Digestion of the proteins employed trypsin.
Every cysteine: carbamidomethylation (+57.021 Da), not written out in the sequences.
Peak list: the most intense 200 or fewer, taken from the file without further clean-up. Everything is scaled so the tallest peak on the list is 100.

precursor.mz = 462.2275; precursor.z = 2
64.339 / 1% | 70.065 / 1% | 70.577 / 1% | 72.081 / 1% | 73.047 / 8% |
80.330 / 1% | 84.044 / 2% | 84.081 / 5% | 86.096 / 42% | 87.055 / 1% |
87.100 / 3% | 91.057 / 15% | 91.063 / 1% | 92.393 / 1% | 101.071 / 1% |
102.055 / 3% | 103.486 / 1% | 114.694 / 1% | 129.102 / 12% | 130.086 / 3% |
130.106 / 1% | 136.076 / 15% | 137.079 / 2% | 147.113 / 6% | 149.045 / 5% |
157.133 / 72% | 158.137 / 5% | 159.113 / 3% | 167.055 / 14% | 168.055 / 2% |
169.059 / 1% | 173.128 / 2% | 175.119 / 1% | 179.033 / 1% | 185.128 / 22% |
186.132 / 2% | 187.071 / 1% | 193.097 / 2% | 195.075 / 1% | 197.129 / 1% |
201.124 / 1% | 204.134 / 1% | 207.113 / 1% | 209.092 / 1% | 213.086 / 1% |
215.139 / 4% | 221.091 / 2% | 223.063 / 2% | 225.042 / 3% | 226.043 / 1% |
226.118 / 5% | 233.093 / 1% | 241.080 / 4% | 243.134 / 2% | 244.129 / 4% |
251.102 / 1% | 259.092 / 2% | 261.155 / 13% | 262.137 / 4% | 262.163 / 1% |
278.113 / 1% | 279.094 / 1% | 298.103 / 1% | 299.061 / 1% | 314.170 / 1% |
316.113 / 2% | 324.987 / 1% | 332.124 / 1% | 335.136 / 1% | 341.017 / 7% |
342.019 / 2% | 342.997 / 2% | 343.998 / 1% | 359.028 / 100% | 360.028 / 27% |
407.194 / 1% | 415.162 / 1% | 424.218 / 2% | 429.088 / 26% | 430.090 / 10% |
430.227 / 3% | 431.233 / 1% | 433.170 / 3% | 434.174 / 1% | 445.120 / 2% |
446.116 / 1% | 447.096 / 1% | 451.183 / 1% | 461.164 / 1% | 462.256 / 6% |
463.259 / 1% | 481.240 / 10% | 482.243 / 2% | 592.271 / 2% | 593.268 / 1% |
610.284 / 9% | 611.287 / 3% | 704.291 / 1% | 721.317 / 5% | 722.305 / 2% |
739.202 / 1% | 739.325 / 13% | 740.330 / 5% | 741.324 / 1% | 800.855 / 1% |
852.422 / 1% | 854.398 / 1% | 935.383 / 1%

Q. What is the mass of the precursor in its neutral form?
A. Neutral mass: 922.440 Da; formula: (m/z − 1.00728) × 2.

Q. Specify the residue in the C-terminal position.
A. It is lysine (K).

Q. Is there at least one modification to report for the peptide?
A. No.

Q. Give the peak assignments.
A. {"147.11": "y1 +K", "261.16": "y2 +N", "424.22": "y3 +Y", "481.24": "y4 +G", "610.28": "y5 +E", "739.33": "y6 +E", "185.13": "b2 +AL", "314.17": "b3 +E", "129.10": "y1-H2O", "130.09": "y1-NH3", "244.13": "y2-NH3", "407.19": "y3-NH3", "592.27": "y5-H2O", "721.32": "y6-H2O", "722.31": "y6-NH3", "157.13": "a2", "169.06": "int(EG-H2O)", "187.07": "int(EG)", "193.10": "int(GY-CO)", "215.14": "int(LE-CO)", "221.09": "int(GY)", "241.08": "int(EE-H2O)", "243.13": "int(LE)", "259.09": "int(EE)", "278.11": "int(YN)", "298.10": "int(EEG-H2O)", "316.11": "int(EEG)", "335.14": "int(GYN)", "84.04": "imm E-H2O", "84.08": "imm K-NH3", "86.10": "imm L/I", "87.06": "imm N", "102.06": "imm E", "136.08": "imm Y", "87.10": "imm L/I isotope", "130.11": "y1-H2O isotope", "137.08": "imm Y isotope", "158.14": "a2 isotope", "186.13": "b2 isotope", "482.24": "y4 isotope", "611.29": "y5 isotope", "740.33": "y6 isotope"}

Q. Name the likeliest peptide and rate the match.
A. ALEEGYNK
Match probability: 99%

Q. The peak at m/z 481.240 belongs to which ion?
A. The ion at m/z 481.240 is y4, corresponding to the last 4 residues (GYNK), charge 1+.